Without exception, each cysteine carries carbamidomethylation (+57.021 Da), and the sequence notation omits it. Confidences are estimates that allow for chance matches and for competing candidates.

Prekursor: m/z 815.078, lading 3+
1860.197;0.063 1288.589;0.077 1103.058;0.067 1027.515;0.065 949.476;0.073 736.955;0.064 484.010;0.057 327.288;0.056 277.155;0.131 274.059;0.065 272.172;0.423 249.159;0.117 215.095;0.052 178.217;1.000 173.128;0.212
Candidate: IYLSCLEELMK[+114.0429]CQIIYPR
Certainty: tentative, 60%
Other contenders: none
Ions assigned: y2 (272.172), y7 (949.476), y15(2+) (1027.515), b2 (277.155), a2 (249.159)

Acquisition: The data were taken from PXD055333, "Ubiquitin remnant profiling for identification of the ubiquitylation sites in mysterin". The sample originates from Homo sapiens. Conditions of this sample: strain: HEK293T; material: cells; genotype: mysterin RING finger mutant (H4014N) overexpression; extract: K-ε-GG ubiquitin remnant peptide enrichment. For digestion, trypsin was used. Recorded with HCD fragmentation (instrument: Orbitrap Fusion Lumos).